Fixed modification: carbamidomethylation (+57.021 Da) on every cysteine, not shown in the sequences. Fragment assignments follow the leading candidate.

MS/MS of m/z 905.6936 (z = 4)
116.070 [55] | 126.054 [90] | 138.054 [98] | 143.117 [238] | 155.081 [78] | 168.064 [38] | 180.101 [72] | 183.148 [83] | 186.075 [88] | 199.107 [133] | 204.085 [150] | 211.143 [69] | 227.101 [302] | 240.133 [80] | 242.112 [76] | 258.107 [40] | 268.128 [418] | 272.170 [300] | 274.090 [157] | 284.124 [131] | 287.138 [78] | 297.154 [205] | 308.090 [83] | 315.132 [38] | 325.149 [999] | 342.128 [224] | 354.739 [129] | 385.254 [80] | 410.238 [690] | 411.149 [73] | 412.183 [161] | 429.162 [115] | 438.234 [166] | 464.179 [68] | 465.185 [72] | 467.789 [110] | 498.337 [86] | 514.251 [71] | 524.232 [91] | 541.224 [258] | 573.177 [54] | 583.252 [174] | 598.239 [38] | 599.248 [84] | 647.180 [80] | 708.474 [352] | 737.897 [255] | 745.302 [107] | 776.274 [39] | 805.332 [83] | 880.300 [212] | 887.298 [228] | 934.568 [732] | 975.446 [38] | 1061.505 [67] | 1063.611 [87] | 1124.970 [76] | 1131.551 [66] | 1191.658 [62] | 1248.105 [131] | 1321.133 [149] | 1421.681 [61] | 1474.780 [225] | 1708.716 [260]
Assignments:
  272.170 y2
  385.254 y3
  498.337 y4
  708.474 y6
  354.739 y6++
  934.568 y8
  467.789 y8++
  1063.611 y9
  1191.658 y10
  1474.780 y13
  737.897 y13++
  1131.551 y20++
  1321.133 y23++
  1061.505 y28+++
  268.128 b3
  325.149 b4
  438.234 b5
  240.133 a3
  297.154 a4
  410.238 a5
  155.081 internal PG
  183.148 internal IP-CO
  199.107 internal PE-CO
  211.143 internal IP
  227.101 internal PE
  258.107 internal EQ
  284.124 internal PGE
  342.128 internal PED
  412.183 internal PGEQ
  429.162 internal PEDS
  541.224 internal PGEQE
Candidate sequences:
#1 (-17.03)-QGVGIPEDSIFTMADRGECVPGEQEPEPILIPR | 90%
Modifications: cyclisation to pyroglutamate on the N-terminus
Formula: C157H247N41O53S2
Monoisotopic mass: 3618.7334 Da
Mass error: +3.3 ppm
Bond coverage: 13 of 32
Organism: Homo sapiens
Order taken from the database: Q1-V3, P6-I10, F11-M13, A14-V20, P21-E23, P26-E27, P28-I29, P32-R33

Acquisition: This one is from Homo sapiens. Experimental condition: material: urine; clinical group: healthy; extract: endogenous peptide fraction (ultrafiltrate); fraction: fraction 6; method: LC-MS/MS, Q Exactive. The technique used to fragment the peptides was HCD.